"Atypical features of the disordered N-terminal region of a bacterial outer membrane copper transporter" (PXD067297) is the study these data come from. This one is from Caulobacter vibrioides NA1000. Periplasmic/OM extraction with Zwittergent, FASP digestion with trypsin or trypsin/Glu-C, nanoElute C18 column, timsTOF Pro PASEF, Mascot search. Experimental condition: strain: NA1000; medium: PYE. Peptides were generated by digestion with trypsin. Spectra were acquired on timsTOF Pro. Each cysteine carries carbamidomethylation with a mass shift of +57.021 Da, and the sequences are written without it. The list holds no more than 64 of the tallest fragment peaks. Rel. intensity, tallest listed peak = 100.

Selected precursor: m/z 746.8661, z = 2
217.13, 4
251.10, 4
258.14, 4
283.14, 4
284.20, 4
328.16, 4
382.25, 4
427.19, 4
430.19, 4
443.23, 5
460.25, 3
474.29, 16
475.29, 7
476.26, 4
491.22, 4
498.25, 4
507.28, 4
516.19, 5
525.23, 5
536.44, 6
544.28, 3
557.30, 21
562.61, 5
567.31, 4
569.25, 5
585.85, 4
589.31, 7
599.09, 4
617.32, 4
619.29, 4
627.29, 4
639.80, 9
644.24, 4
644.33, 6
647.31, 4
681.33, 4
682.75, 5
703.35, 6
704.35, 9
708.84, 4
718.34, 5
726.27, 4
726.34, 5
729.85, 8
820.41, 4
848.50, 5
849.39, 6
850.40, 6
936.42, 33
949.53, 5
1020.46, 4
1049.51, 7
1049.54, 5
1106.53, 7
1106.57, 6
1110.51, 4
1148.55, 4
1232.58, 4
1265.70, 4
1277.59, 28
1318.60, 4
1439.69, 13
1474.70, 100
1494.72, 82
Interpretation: SKGNGLSMEDWLR
Probability: 99%
Calculated mass: 1491.7140 Da
Backbone bonds with an ion: 10 of 12
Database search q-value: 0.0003
Protein match: Lysine--tRNA ligase (lysS, B8GXH3)
Position in protein: 324-336
Organism: Caulobacter vibrioides
Residues whose order the peaks leave open: G3-N4, W11-L12
Peak identities: internal-GLS (258.14) | b5-NH3 (427.19) | y3 (474.29) | b6 (557.30) | y4 (589.31) | b7 (644.33) | y12²⁺ (703.35) | y5 (718.34) | y6 (849.39) | y6 iso1 (850.40) | y7 (936.42) | y8 (1049.51) | y9 (1106.53) | y11 (1277.59) | b12 (1318.60)